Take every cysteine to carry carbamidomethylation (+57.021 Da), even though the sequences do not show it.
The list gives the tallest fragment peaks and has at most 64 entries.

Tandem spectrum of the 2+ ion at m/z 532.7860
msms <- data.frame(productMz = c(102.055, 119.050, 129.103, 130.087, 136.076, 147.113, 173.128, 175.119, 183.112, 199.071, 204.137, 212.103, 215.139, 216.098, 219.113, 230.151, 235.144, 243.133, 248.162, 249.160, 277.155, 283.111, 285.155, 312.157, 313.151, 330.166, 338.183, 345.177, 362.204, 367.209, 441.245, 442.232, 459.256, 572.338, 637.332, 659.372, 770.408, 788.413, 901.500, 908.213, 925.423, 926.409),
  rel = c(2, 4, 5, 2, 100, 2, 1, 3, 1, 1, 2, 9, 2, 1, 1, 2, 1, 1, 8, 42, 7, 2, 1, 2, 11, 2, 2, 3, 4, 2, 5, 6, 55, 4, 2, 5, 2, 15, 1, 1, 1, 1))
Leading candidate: YLESLPNTK (near certain)
Modifications: none | Elemental formula: C48H77N11O16 | Calculated monoisotopic mass: 1063.5550 Da | Explained intensity: 92% | Cleavages seen: 8 of 8 | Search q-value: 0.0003 | Protein: Uncharacterized protein (TPE_2225, S6A8Z7) | Measured neutral mass: 1063.557 Da | Residues the ladder does not order: none
Fragment assignments: {"immonium E": 102.055, "y1-H2O": 129.103, "y1-NH3": 130.087, "immonium Y": 136.076, "y1": 147.113, "int PN": 212.103, "int LE-CO": 215.139, "int NT": 216.098, "y2-H2O": 230.151, "int LE": 243.133, "y2": 248.162, "a2": 249.160, "b2": 277.155, "int LES-H2O": 312.157, "int PNT": 313.151, "int LES": 330.166, "y3-NH3": 345.177, "y3": 362.204, "y4-H2O": 441.245, "y4-NH3": 442.232, "y4": 459.256, "y5": 572.338, "y6": 659.372, "y7-H2O": 770.408, "y7": 788.413, "y8": 901.500}

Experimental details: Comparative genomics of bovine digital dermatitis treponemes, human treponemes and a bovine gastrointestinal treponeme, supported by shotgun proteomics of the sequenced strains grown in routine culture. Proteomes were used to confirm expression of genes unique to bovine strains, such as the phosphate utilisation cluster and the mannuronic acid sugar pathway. The sample: organism: Treponema pedis; material: cell pellet. The proteins underwent trypsin digestion. MS/MS acquired on Q Exactive.